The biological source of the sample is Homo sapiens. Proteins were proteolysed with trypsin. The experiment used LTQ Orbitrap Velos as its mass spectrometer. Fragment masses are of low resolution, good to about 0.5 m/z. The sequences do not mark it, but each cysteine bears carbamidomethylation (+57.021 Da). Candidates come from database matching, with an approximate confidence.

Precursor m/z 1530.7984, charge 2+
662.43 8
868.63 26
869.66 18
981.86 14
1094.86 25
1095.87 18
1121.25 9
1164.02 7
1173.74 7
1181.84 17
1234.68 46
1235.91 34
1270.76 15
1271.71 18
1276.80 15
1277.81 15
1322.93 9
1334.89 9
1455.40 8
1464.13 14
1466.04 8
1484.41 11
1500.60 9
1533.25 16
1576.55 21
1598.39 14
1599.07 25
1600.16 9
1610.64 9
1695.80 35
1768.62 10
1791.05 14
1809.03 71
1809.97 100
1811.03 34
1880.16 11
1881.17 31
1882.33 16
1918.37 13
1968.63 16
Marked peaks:
ion	m/z
b8+	868.63
b8+ isotope	869.66
b9+	981.86
b10+	1094.86
b10+ isotope	1095.87
b11-H2O+	1164.02
y10+	1173.74
b11+	1181.84
y11+	1270.76
b14+	1464.13
b17+	1791.05
y16+	1809.03
y17+	1880.16
Rank 1: (+42.01)-TVLLSIQALLSAPNPDDPLANDVAEQWK [40%]